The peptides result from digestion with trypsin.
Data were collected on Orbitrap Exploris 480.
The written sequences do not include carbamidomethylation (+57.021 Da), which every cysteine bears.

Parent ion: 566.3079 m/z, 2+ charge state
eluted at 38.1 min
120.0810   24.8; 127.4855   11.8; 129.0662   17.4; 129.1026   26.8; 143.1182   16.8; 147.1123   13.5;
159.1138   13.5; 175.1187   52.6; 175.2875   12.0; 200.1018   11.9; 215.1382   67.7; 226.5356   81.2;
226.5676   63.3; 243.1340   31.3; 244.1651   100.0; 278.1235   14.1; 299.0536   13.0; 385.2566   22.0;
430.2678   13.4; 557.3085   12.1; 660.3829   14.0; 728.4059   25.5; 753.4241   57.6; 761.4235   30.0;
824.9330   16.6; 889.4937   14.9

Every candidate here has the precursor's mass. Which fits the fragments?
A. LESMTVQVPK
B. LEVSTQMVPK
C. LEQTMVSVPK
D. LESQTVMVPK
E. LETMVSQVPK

Answer: C

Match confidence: near certain, 99%
Peak labels: 147.1123 = y_1 | 244.1651 = y_2 | 430.2678 = y_4 | 660.3829 = y_6 | 761.4235 = y_7 | 889.4937 = y_8 | 243.1340 = b_2 | 129.1026 = y_1-H2O | 215.1382 = a_2 | 557.3085 = precursor-H2O++